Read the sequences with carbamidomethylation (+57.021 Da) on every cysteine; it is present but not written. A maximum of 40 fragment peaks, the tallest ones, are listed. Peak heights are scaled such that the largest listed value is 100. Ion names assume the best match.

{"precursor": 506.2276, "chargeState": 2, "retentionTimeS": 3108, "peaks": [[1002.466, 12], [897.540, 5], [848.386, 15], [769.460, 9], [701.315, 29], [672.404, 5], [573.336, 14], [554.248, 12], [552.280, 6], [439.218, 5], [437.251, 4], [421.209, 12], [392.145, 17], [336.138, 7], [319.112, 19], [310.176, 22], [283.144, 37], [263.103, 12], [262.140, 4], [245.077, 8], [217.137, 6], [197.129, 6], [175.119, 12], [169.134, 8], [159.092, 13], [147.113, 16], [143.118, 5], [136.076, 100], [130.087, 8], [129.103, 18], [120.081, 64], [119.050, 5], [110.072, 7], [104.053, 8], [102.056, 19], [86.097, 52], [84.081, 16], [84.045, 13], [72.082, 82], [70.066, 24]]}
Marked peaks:
y(1): 147.113
y(2): 310.176
y(3): 439.218
y(4): 554.248
y(5): 701.315
y(6): 848.386
y(1)-H2O: 129.103
y(1)-NH3: 130.087
y(3)-H2O: 421.209
a(2): 283.144
int(DE): 245.077
int(FD): 263.103
int(FDE): 392.145
immonium E-H2O: 84.045
immonium K-NH3: 84.081
immonium E: 102.056
immonium F: 120.081
immonium Y: 136.076
Top hit: YFFDEYK [high, 99%]
PTMs: none
Formula: C51H62N8O14
Error: +2.1 ppm
Intensity explained: 58%
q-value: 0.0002
Order taken from the database: none

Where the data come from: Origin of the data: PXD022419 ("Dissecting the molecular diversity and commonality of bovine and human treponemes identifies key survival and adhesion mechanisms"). Experimental condition: organism: Treponema phagedenis; material: cell pellet. Proteins were subjected to digestion with trypsin. Spectra from Q Exactive.